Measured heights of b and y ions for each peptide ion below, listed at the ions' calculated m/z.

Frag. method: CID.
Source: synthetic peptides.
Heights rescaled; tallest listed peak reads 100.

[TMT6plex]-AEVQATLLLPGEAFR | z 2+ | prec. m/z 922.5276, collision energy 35
301.207 (9) [b1] 393.224 (14) [y3] 430.250 (41) [b2]
529.318 (25) [b3] 579.289 (3) [y5] 657.377 (41) [b4]
658.372 (11) [y12(2+)] 676.341 (100) [y6] 728.414 (30) [b5]
772.428 (4) [y14(2+)] 789.425 (39) [y7] 829.462 (38) [b6]
902.509 (33) [y8] 942.546 (37) [b7] 1015.594 (26) [y9]
1055.630 (90) [b8] 1116.641 (38) [y10] 1168.714 (63) [b9]
1187.678 (38) [y11] 1315.737 (35) [y12] 1414.805 (28) [y13]
1451.831 (4) [b12] 1522.868 (2) [b13] 1543.848 (13) [y14]
1669.936 (5) [b14]

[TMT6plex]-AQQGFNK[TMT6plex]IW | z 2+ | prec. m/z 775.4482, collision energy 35
301.207 (7) [b1] 318.181 (1) [y2] 429.266 (9) [b2]
557.324 (10) [b3] 614.346 (5) [b4] 616.861 (68) [b7(2+)]
673.403 (100) [b8(2+)] 675.439 (7) [y3] 761.414 (7) [b5]
789.482 (7) [y4] 875.457 (6) [b6] 936.550 (4) [y5]
993.572 (14) [y6] 1121.630 (6) [y7] 1232.715 (5) [b7]
1249.689 (6) [y8]

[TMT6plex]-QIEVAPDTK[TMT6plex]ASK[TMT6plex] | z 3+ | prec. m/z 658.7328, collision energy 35
358.229 (7) [b1] 376.276 (6) [y1] 446.305 (4) [y4(2+)]
463.308 (1) [y2] 471.313 (5) [b2] 496.829 (100) [y5(2+)]
534.345 (4) [y3] 554.342 (1) [y6(2+)] 600.355 (11) [b3]
602.869 (12) [y7(2+)] 638.387 (16) [y8(2+)] 687.922 (10) [y9(2+)]
699.424 (6) [b4] 720.927 (3) [b9(2+)] 752.443 (6) [y10(2+)]
756.445 (3) [b10(2+)] 770.461 (10) [b5] 799.961 (3) [b11(2+)]
808.985 (21) [y11(2+)] 982.541 (25) [b7] 1204.730 (3) [y7]

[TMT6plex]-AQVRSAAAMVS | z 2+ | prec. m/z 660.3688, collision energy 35
301.207 (2) [b1] 386.237 (1) [b5(2+)] 421.756 (2) [b6(2+)]
429.266 (3) [b2] 457.274 (5) [b7(2+)] 492.793 (22) [b8(2+)]
528.334 (4) [b3] 549.270 (3) [y6] 558.313 (100) [b9(2+)]
607.847 (80) [b10(2+)] 636.302 (2) [y7] 684.435 (1) [b4]
771.467 (1) [b5] 792.403 (2) [y8] 891.472 (3) [y9]
913.542 (2) [b7] 984.579 (6) [b8] 1019.530 (3) [y10]
1115.619 (12) [b9]

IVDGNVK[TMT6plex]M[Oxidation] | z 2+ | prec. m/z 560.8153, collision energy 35
166.053 (6) [y1] 213.160 (10) [b2] 328.187 (8) [b3]
368.715 (3) [y4(2+)] 385.208 (3) [b4] 397.226 (3) [y5(2+)]
454.739 (78) [y6(2+)] 478.292 (47) [b7(2+)] 499.251 (15) [b5]
504.273 (13) [y7(2+)] 523.311 (100) [y2] 598.320 (27) [b6]
622.380 (20) [y3] 736.422 (9) [y4] 793.444 (17) [y5]
908.471 (42) [y6] 955.577 (17) [b7]

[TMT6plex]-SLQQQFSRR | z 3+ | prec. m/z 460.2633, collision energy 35
166.114 (1) [y2(2+)] 175.119 (22) [y1] 209.630 (1) [y3(2+)]
283.164 (6) [y4(2+)] 317.202 (15) [b1] 331.220 (2) [y2]
347.193 (6) [y5(2+)] 411.222 (11) [y6(2+)] 418.252 (9) [y3]
430.286 (81) [b2] 475.252 (3) [y7(2+)] 531.794 (12) [y8(2+)]
558.345 (76) [b3] 565.320 (17) [y4] 602.835 (100) [b8(2+)]
686.403 (25) [b4] 693.379 (5) [y5] 814.462 (11) [b5]
821.438 (3) [y6] 961.530 (2) [b6] 1048.562 (3) [b7]

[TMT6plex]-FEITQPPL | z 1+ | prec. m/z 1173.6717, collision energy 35
377.239 (1) [b1] 506.281 (7) [b2] 619.365 (8) [b3]
720.413 (10) [b4] 848.472 (100) [b5] 945.524 (6) [b6]
1042.577 (8) [b7]

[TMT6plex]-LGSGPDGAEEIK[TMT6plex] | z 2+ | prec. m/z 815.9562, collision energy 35
343.254 (9) [b1] 376.276 (19) [y1] 400.276 (7) [b2]
487.308 (8) [b3] 489.360 (20) [y2] 544.329 (7) [b4]
616.322 (2) [y10(2+)] 618.402 (12) [y3] 641.382 (3) [b5]
644.833 (5) [y11(2+)] 747.445 (10) [y4] 756.409 (100) [b6]
875.504 (80) [y6] 884.468 (7) [b8] 990.531 (2) [y7]
1013.510 (13) [b9] 1087.583 (9) [y8] 1142.553 (14) [b10]
1144.605 (13) [y9] 1231.637 (4) [y10] 1255.637 (10) [b11]
1288.658 (13) [y11]